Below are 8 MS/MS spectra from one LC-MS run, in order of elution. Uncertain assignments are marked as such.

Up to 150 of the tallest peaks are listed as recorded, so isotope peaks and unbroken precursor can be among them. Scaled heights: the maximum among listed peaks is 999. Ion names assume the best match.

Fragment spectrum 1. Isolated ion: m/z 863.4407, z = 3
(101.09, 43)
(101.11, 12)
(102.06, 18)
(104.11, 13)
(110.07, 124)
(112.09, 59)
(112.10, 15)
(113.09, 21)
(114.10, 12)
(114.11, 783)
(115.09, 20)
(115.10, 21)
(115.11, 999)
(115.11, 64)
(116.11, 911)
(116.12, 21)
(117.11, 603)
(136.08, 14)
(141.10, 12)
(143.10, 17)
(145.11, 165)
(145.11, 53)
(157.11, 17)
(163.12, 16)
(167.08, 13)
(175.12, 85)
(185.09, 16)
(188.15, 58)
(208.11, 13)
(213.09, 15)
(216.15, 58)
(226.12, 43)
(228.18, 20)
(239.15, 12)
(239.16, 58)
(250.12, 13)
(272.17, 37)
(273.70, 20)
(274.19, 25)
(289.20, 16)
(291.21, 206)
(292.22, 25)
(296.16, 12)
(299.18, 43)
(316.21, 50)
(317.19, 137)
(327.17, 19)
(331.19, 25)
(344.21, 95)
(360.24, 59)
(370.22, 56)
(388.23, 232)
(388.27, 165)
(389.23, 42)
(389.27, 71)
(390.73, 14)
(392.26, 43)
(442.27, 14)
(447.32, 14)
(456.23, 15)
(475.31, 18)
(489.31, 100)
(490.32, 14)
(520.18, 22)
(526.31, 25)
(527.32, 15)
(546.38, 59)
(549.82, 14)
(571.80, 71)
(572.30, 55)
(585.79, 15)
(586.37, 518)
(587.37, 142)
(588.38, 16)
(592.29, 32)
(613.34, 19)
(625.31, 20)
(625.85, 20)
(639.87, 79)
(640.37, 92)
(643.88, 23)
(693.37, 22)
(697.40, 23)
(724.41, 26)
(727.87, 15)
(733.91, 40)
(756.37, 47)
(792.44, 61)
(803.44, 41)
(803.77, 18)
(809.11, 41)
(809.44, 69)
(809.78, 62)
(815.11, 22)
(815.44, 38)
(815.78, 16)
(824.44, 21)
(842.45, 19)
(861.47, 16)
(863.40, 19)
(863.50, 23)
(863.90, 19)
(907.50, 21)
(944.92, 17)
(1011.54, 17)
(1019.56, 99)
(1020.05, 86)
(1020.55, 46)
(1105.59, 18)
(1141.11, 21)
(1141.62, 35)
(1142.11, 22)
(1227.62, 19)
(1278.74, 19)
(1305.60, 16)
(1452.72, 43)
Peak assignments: 102.06 is imm E, 114.11 is reporter, 115.11 is reporter, 115.11 is reporter, 116.11 is reporter, 116.12 is reporter, 117.11 is reporter, 145.11 is tag ion, 188.15 is a1+, 216.15 is b1+, 226.12 is int APG, 274.19 is y1-NH3+, 289.20 is a2+, 291.21 is y1+, 292.22 is y1+ iso1, 299.18 is b2-H2O+, 317.19 is b2+, 327.17 is int TAPG, 360.24 is a3+, 370.22 is b3-H2O+, 388.23 is b3+, 389.23 is b3+ iso1, 392.26 is y2+, 613.34 is b6+
Best match: (itraq4)-ATAPGAAS(ph)GEAEGDAK(itraq4)GDK(itraq4)TK(itraq4) (medium)

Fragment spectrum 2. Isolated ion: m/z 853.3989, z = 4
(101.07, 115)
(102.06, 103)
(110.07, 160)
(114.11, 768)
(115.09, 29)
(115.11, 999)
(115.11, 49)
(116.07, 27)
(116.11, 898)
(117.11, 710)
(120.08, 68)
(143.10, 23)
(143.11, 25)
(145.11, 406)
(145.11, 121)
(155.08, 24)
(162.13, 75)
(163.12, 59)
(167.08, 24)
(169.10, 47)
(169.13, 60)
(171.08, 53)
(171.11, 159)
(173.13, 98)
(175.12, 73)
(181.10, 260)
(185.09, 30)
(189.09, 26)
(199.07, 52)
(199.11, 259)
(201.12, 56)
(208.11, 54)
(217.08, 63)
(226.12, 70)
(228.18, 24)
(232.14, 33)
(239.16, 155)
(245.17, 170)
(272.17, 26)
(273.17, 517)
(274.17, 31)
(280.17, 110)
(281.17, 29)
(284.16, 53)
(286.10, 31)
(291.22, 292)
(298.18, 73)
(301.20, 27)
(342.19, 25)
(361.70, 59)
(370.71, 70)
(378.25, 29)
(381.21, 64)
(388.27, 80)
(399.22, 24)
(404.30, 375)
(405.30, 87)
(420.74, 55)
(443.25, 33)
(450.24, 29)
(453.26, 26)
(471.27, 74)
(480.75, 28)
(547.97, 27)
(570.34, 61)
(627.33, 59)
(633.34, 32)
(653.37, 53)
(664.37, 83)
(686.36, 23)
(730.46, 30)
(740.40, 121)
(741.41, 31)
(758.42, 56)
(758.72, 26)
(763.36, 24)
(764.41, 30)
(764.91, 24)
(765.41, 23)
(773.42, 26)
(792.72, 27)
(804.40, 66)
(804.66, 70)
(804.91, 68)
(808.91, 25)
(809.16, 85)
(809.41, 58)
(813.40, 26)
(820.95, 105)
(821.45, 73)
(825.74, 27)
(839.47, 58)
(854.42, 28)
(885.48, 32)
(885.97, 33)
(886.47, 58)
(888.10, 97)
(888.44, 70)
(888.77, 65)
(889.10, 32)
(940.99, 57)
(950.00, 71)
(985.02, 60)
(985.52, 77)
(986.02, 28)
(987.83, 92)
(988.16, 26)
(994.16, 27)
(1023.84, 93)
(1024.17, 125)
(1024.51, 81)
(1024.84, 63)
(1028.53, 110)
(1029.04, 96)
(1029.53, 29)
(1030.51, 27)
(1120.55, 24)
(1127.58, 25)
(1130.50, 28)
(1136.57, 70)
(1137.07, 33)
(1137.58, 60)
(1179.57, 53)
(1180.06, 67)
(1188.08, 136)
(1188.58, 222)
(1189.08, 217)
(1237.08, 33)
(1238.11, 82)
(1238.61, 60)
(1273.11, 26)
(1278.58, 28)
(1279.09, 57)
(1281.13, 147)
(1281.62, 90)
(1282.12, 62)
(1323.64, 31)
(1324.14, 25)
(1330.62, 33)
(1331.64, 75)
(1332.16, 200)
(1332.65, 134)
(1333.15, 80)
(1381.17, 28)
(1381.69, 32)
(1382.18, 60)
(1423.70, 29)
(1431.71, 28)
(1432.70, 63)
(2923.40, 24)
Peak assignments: none
Best match: none found

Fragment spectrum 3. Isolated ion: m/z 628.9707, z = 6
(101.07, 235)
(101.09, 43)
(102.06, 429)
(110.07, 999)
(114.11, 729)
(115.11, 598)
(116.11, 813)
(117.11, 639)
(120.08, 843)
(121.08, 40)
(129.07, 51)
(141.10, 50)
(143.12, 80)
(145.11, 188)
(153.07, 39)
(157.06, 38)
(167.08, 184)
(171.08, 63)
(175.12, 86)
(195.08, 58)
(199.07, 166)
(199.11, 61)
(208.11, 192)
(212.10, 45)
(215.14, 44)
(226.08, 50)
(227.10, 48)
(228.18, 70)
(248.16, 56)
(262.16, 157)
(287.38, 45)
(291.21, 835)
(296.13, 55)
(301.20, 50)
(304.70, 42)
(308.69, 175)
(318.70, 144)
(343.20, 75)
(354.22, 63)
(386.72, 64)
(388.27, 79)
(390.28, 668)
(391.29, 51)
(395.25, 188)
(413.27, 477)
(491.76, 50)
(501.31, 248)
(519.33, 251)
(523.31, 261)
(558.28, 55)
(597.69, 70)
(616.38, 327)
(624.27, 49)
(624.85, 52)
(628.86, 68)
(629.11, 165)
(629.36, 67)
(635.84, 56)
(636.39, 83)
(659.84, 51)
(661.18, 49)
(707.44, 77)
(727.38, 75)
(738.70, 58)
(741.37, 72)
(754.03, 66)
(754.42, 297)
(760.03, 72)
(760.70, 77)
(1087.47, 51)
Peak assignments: none
Best match: no peptide assigned

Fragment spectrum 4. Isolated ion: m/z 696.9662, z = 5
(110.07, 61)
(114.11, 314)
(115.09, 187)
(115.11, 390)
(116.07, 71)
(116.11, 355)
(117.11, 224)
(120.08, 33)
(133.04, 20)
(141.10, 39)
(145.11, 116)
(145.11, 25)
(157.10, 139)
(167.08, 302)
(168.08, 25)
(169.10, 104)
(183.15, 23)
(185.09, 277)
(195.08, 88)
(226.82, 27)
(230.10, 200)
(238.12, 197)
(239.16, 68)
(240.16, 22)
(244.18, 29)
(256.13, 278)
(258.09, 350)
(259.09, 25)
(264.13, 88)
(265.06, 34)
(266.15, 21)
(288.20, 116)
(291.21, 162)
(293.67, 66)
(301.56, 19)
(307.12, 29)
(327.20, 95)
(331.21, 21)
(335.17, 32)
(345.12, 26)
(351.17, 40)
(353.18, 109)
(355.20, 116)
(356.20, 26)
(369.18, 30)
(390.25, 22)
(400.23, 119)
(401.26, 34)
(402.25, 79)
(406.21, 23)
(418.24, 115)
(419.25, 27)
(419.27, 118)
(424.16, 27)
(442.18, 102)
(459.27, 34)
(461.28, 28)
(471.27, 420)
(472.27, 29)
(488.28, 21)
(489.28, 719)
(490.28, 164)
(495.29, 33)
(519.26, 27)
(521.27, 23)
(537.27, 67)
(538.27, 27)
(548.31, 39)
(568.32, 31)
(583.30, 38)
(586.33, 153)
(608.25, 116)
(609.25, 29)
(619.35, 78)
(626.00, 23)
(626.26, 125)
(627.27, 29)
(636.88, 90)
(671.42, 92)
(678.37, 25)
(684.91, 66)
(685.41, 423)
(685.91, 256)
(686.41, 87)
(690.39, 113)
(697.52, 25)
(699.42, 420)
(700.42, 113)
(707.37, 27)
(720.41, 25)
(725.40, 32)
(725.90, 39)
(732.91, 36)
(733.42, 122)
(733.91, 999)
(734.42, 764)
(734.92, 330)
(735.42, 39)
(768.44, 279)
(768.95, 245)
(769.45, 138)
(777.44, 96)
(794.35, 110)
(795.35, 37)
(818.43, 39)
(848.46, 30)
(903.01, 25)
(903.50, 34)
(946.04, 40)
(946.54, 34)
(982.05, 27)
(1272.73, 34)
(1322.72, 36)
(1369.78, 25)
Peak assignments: 114.11 is reporter, 115.11 is reporter, 116.11 is reporter, 117.11 is reporter, 120.08 is imm F, 145.11 is tag ion, 244.18 is b1+, 293.67 is y5++, 402.25 is y3+, 459.27 is int K(itraq4)EG, 471.27 is y4-H2O+, 472.27 is y4-H2O+ iso1, 489.28 is y4+, 490.28 is y4+ iso1, 568.32 is y5-H2O+, 586.33 is y5+, 685.41 is y6+, 686.41 is y6+ iso1
Best match: (itraq4)-VGGPSK(itraq4)EGGAGAVDEDDFIK(itraq4)AFTDVPSVQR (low)

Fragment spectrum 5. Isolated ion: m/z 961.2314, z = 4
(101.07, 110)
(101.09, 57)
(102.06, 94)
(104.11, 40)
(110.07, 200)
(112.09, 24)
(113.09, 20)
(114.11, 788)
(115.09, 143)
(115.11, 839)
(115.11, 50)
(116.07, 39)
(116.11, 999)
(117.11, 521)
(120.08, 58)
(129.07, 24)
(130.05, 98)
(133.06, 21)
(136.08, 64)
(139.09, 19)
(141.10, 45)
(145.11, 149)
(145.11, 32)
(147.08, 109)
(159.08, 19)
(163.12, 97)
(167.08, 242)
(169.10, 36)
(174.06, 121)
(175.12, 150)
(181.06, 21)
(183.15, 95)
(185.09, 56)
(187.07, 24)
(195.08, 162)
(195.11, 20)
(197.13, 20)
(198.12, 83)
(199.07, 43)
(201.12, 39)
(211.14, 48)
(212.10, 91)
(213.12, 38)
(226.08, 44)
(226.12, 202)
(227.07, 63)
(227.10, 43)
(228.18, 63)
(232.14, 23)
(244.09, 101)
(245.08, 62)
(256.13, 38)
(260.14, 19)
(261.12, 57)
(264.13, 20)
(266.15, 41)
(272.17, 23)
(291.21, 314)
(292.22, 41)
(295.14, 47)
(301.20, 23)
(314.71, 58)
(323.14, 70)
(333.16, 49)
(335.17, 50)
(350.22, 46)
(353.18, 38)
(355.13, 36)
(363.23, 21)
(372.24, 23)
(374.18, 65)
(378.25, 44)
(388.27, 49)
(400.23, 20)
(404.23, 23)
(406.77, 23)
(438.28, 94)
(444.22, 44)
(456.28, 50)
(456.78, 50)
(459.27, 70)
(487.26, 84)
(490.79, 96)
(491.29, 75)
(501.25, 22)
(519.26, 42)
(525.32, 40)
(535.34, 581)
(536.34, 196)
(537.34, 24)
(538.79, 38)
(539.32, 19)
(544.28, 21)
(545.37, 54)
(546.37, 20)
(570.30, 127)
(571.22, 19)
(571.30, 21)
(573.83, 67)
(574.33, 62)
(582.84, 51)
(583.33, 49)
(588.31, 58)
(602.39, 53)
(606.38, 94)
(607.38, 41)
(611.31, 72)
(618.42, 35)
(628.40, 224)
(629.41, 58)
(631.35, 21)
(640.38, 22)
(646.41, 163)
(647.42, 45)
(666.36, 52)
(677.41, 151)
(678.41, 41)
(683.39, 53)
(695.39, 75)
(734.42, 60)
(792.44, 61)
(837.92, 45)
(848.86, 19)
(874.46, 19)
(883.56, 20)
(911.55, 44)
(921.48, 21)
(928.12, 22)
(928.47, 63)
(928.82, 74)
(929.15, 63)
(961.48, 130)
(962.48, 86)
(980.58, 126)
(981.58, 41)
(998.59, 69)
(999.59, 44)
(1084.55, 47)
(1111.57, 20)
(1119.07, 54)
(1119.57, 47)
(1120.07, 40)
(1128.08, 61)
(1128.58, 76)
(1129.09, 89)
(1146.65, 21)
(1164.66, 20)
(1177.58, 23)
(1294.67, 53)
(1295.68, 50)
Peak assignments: none
Best match: unidentified

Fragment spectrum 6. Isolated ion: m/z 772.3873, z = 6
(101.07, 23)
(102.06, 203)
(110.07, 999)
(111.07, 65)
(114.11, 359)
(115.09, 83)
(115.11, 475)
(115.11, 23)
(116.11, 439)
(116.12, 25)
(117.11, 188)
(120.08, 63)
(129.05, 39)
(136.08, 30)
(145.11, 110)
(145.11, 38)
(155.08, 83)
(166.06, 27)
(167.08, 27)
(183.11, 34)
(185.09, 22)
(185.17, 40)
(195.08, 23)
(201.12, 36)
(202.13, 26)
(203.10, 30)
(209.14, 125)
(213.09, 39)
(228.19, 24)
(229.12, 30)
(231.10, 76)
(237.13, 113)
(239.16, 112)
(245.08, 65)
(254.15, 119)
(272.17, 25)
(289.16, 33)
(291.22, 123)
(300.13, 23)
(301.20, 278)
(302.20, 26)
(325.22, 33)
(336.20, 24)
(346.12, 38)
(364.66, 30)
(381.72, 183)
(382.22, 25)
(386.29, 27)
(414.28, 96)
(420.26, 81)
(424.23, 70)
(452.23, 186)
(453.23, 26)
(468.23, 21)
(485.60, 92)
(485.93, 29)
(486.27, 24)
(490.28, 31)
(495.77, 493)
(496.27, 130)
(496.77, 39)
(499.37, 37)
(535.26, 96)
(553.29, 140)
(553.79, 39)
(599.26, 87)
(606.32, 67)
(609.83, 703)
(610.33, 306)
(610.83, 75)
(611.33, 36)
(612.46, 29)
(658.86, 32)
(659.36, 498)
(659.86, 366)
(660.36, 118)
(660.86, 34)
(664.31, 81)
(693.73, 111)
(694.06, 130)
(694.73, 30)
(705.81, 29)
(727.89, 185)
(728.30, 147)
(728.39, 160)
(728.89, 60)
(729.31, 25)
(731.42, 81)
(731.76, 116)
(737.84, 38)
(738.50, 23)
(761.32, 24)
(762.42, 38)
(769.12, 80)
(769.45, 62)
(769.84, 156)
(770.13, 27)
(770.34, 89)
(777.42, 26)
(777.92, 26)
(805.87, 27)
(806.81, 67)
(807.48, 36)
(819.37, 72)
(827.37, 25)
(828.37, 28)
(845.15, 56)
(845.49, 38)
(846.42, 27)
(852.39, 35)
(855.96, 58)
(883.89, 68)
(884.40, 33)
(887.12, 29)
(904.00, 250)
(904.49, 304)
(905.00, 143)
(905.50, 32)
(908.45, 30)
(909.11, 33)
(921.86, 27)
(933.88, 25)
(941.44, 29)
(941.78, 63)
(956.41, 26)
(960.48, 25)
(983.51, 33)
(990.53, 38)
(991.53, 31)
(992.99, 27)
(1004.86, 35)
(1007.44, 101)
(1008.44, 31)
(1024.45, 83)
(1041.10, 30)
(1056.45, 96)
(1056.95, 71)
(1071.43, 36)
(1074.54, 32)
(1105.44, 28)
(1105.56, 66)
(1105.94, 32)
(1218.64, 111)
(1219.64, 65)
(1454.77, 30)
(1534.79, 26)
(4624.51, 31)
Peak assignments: none
Best match: unknown

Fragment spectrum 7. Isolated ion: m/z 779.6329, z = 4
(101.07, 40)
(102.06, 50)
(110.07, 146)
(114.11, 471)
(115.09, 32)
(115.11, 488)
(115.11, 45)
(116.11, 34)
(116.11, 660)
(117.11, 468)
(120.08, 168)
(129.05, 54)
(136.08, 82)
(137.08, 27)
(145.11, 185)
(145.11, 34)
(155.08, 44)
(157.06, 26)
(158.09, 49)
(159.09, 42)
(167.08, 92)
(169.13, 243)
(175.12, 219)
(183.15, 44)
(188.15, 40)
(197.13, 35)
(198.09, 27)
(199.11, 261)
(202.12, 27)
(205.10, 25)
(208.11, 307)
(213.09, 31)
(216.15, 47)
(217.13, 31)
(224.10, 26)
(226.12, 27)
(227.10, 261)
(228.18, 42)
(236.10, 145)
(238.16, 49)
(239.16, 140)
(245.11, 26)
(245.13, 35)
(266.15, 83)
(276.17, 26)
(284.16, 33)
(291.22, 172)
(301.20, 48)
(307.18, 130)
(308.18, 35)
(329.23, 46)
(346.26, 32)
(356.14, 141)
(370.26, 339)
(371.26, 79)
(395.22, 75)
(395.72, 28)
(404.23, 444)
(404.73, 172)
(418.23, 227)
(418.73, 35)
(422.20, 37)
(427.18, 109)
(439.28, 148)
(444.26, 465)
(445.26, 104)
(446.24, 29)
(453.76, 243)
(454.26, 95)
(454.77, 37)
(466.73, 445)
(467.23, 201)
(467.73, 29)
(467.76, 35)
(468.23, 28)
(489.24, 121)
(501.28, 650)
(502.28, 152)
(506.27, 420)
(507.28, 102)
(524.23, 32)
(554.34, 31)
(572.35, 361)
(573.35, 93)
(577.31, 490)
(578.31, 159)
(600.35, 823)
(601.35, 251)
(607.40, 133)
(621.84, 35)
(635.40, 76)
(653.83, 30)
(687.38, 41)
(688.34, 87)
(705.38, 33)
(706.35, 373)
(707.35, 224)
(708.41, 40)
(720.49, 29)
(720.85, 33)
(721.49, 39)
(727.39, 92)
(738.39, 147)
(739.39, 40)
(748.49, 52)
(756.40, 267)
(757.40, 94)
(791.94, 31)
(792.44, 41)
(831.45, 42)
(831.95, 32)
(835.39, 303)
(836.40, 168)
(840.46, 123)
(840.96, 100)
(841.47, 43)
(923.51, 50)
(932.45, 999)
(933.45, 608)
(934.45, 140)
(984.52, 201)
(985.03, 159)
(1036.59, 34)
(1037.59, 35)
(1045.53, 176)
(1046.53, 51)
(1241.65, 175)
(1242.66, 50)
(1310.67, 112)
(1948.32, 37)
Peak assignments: none
Best match: none found

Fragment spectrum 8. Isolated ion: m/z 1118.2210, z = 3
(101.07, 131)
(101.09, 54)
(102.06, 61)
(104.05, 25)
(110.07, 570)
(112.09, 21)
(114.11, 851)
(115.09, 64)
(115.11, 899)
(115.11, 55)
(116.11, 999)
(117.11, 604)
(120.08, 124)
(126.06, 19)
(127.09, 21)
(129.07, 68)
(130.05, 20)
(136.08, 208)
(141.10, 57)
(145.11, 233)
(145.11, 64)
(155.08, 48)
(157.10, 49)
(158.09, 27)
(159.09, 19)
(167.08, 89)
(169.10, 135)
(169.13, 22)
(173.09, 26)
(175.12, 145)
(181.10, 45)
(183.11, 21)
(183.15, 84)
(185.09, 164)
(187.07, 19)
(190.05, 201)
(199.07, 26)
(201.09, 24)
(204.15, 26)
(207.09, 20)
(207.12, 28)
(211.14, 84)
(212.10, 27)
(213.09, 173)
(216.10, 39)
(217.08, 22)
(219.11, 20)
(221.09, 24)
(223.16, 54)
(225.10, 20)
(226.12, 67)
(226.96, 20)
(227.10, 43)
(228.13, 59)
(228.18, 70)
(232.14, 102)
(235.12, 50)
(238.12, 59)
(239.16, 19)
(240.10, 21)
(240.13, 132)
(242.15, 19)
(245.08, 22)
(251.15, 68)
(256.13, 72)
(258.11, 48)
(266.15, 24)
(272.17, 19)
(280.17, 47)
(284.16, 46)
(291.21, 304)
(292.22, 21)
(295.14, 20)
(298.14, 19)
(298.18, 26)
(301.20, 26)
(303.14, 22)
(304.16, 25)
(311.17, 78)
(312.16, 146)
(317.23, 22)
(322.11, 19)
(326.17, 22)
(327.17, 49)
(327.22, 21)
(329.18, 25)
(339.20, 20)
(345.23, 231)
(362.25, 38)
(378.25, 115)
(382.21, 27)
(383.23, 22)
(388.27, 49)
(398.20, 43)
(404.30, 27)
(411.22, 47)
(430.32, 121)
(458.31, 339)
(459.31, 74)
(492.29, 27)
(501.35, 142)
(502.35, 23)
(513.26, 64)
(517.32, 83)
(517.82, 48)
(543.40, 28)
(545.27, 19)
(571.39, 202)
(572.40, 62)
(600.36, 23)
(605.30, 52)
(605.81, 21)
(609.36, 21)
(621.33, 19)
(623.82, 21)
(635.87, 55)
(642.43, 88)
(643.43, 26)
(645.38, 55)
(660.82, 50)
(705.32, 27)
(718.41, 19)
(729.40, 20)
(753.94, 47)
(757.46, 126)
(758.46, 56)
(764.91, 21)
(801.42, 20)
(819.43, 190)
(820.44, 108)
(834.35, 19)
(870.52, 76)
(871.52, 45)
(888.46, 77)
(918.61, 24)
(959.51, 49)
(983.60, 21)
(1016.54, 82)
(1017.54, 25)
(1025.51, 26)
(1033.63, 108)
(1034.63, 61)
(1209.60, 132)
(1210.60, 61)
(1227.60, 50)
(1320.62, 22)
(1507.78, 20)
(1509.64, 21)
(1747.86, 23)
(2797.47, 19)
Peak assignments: none
Best match: unassigned

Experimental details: This one is from Mus musculus. The sample: material: primary astrocytes; extract: singly phosphorylated peptides; fraction: 2. Enzymatic digestion was performed using trypsin. The experiment used Q Exactive as its mass spectrometer.